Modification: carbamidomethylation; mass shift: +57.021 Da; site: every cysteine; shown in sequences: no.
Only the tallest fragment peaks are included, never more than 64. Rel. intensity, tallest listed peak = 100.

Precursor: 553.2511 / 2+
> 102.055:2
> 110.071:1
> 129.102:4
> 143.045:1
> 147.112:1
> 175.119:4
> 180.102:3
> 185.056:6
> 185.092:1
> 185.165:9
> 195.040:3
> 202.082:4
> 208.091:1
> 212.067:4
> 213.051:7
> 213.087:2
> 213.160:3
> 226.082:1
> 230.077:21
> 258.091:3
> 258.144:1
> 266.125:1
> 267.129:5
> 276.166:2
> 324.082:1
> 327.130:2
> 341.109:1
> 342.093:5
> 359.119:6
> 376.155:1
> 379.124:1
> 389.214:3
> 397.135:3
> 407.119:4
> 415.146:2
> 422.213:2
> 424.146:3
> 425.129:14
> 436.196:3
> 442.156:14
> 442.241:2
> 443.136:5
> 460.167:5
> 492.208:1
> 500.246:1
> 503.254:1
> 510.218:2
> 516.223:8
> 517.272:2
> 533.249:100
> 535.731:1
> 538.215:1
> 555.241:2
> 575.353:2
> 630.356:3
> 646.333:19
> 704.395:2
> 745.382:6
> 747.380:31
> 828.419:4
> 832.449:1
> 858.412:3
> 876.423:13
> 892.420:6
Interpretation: DNETIPCTR
Match probability: 0.99
Could also be: none
Modifications: only the fixed ones
Elemental formula: C43H72N14O18S
Monoisotopic mass: 1104.4870 Da
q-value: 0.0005
From protein: Myopalladin (MYPN, Q86TC9)
Residues: 1208-1216
Protein's organism: Homo sapiens
Precursor neutral mass: 1104.488 Da
Order not shown by the fragments: D1-N2
Ion assignments:
102.055 → Imm-E
175.119 → y1
202.082 → a2
212.067 → b2-18
213.051 → b2-17
230.077 → b2
258.091 → internal PC
267.129 → y4(2+)
276.166 → y2
341.109 → b3-18
342.093 → b3-17
359.119 → b3
436.196 → y3
442.156 → b4-18
443.136 → b4-17
460.167 → b4
516.223 → y4-17
533.249 → y4
555.241 → b5-18
646.333 → y5
747.380 → y6
858.412 → y7-18
876.423 → y7
Apparently also in the isolation window: VLM(ox)DLQNQK [z=2] - y1 147.112, b2 213.160, y3 389.214, y4 517.272, y5 630.356, y6 745.382, y7 892.420

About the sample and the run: Source organism: Homo sapiens. Sample conditions: material: right atrium biopsy; clinical group: mitral valve regurgitation; fraction: 7. Cleaved with trypsin. Mass spectrometer Q Exactive, fragmentation HCD.